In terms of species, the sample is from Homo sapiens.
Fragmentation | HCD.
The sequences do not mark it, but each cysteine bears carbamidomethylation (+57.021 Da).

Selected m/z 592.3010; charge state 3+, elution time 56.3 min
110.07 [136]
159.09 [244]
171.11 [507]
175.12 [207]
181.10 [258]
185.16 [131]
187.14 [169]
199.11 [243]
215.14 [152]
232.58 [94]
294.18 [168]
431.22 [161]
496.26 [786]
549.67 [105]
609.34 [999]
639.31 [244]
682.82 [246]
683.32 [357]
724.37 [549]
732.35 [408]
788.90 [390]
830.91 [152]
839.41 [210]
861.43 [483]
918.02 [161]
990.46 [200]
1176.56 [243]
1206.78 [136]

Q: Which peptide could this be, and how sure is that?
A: {"PTLVSTWEHDLPSHR": 0.99}

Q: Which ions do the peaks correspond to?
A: y1 at 175.12, y4 at 496.26, y5 at 609.34, y6 at 724.37, y7 at 861.43, y7²⁺ at 431.22, y8 at 990.46, y9 at 1176.56, y10²⁺ at 639.31, y11²⁺ at 682.82, y13²⁺ at 788.90, y14²⁺ at 839.41, b2 at 199.11, b13²⁺ at 732.35, y14-NH3²⁺ at 830.91, b2-H2O at 181.10, b3-H2O at 294.18, a2 at 171.11, internal TL-CO at 187.14, internal TL at 215.14, immonium H at 110.07, immonium W at 159.09, y11²⁺ isotope at 683.32

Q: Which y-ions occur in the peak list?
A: y1, y4, y5, y6, y7, y8, y9, y10, y11, y13 and y14.